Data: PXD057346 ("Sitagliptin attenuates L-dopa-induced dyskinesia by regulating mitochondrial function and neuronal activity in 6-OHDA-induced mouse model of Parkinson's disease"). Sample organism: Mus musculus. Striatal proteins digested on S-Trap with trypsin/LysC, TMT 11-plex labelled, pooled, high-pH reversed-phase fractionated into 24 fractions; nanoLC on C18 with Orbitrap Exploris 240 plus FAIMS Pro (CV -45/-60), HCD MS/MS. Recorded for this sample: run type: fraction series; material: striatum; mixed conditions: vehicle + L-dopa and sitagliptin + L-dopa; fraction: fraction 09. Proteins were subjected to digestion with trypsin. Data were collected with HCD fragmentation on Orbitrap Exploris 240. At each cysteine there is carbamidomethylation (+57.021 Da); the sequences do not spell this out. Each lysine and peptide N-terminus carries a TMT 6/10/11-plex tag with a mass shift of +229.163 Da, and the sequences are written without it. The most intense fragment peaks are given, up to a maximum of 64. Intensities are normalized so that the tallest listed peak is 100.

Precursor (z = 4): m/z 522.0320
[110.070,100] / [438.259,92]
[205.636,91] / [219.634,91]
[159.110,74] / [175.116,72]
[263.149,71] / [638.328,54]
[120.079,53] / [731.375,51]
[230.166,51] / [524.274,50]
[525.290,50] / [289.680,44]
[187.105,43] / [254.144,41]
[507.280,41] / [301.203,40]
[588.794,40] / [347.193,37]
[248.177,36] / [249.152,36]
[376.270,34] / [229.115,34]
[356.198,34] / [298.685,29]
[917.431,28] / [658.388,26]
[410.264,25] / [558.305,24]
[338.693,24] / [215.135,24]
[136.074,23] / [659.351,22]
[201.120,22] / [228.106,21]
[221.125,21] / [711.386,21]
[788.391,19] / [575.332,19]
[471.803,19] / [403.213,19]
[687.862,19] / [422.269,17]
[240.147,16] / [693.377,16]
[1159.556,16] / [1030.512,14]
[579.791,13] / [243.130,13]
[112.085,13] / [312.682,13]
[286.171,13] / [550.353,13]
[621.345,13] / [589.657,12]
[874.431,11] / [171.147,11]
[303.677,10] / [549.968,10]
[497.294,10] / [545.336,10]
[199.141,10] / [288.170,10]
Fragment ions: {"imm. H": 110.07, "imm. R-NH3": 112.09, "imm. F": 120.08, "SV-CO internal": 159.11, "VV-CO internal": 171.15, "y1": 175.12, "SV internal": 187.11, "VV internal": 199.14, "VE-CO internal": 201.12, "EL-CO internal": 215.14, "b2(2+)": 219.63, "VE internal": 229.12, "tag ion": 230.17, "EL internal": 243.13, "b3-H2O(2+)": 254.14, "b3(2+)": 263.15, "VSV internal": 286.17, "y4(2+)": 288.17, "b1": 301.20, "b4-H2O(2+)": 303.68, "b4(2+)": 312.68, "y5(2+)": 338.69, "b5-H2O(2+)": 347.19, "b5(2+)": 356.20, "y6(2+)": 403.21, "a2": 410.26, "b2": 438.26, "a3": 497.29, "b3-H2O": 507.28, "y8(2+)": 524.27, "b3": 525.29, "y4-NH3": 558.31, "y4": 575.33, "y9-H2O(2+)": 579.79, "y9(2+)": 588.79, "y10(2+)": 638.33, "y5-NH3": 659.35, "y11(2+)": 687.86, "b5-H2O": 693.38, "b5": 711.39, "y12(2+)": 731.38, "y6-NH3": 788.39, "y7-NH3": 917.43, "y8-NH3": 1030.51, "y9-NH3": 1159.56}
Possible sequences:
1) AHSVSVVELEETPFRR [0.99]
Monoisotopic mass: 2084.1217 Da
Mass error: -10.9 ppm
Intensity explained: 76%
Cleavages seen: 12 of 15
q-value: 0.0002
Protein: Apoptosis-inducing factor 3 (Aifm3, Q3TY86)
Organism: Mus musculus